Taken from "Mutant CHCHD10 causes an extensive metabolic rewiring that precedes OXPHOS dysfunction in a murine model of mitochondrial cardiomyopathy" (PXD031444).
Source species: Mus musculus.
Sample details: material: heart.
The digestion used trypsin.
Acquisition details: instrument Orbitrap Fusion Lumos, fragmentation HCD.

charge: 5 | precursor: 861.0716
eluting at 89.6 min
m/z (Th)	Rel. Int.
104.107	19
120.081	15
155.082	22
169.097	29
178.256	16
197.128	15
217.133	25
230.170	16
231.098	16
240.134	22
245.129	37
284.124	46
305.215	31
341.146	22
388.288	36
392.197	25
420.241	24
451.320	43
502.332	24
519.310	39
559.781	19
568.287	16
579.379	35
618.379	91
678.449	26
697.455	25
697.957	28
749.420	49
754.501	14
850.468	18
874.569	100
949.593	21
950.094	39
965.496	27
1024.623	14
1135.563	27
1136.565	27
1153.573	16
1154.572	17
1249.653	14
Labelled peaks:
y1 +K(tmtpro) 451.32
y2 +Q 579.38
y3 +V 678.45
y5 +PV 874.57
y7 2+ +SK(tmtpro) 697.46
y11 2+ 949.59
b1 +(tmtpro)-D 420.24
b2 +V 519.31
b3 +V 618.38
b4 +M 749.42
b5 +T 850.47
b6 +D 965.50
b8 +TS 1153.57
b8-H2O 1135.56
int. GP 155.08
int. PA 169.10
int. PV 197.13
int. PF-CO 217.13
int. TE 231.10
int. PAA 240.13
int. PF 245.13
int. PGE 284.12
int. GPGE 341.15
int. PFF 392.20
F immonium 120.08
whole tag 305.22
y7 2+ isotope 697.96
y11 2+ isotope 950.09
b8-H2O isotope 1136.57
b8 isotope 1154.57
Best hit: (tmtpro)-DVVMTDTSITEEQAGPGEPAAPFFISK(tmtpro)PVVQK(tmtpro) 90%
PTMs: a TMTpro tag on the N-terminus, a TMTpro tag on K27 and a TMTpro tag on K32; Chemical formula: C175[13C]21H313N39[15N]6O59S; Error: +2.2 ppm; Cleavages seen: 13 of 31; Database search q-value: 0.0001; Species: Mus musculus; Precursor neutral mass: 4300.322 Da; Order not shown by the fragments: T7-S8, I9-A21, P22-I25, S26-K27, P28-V29